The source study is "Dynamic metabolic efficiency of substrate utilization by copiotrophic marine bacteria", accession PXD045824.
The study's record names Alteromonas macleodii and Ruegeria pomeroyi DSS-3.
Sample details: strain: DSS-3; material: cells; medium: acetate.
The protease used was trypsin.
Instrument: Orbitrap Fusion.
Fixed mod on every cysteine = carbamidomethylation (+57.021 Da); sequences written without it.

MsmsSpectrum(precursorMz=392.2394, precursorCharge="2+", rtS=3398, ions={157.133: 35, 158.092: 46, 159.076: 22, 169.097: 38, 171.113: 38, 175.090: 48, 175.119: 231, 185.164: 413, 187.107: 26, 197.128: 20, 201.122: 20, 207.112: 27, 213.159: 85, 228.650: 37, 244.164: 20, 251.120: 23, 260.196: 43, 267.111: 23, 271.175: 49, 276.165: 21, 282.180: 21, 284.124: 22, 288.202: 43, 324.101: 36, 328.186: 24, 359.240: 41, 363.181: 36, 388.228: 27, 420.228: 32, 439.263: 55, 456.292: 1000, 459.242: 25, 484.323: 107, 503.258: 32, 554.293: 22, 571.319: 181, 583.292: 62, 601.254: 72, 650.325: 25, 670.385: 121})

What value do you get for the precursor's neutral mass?
From (m/z − 1.00728) × 2 we get 782.464 Da.

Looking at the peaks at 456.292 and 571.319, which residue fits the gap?
Delta = 115.027; match: aspartate (D) (residue mass 115.027).

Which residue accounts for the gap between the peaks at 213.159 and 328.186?
The spacing of 115.027 matches aspartate (D), whose residue mass is 115.027.

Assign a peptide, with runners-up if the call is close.
LVDPALR (confidence 99%)

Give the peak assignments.
175.119 is y1, 288.202 is y2, 359.240 is y3, 456.292 is y4, 228.650 is y4 2+, 571.319 is y5, 670.385 is y6, 213.159 is b2, 328.186 is b3, 158.092 is y1-NH3, 271.175 is y2-NH3, 439.263 is y4-NH3, 554.293 is y5-NH3, 185.164 is a2, 169.097 is PA internal, 282.180 is PAL internal, 284.124 is DPA internal

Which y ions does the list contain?
y1, y2, y3, y4, y5 and y6.